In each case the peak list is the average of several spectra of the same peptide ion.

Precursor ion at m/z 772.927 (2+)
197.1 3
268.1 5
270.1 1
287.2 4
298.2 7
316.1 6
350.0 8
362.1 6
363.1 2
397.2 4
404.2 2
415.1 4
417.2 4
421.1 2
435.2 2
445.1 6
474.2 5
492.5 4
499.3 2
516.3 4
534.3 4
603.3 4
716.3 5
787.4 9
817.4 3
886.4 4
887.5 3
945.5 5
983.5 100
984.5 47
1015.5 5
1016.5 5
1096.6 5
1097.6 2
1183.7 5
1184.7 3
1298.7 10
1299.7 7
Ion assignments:
ion	m/z
y2-H2O	270.1
b3	362.1
b3 isotope	363.1
a4	421.1
y3	474.2
y8 2+	492.5
a5	534.3
y4	603.3
y5	716.3
y6	787.4
y7	886.4
y7 isotope	887.5
y8	983.5
y8 isotope	984.5
y9	1096.6
y9 isotope	1097.6
y10	1183.7
y10 isotope	1184.7
y11	1298.7
y11 isotope	1299.7
Assignment: VFDSLPVAIEWLR - 0.99
Modified residues: none | Backbone bonds with an ion: 9 of 12 | Residues whose order the peaks leave open: V1-F2, W11-R13

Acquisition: Sample species: Zea mays. Peptides were fragmented with HCD. Low-resolution MS/MS; allow 0.5 m/z on fragment masses.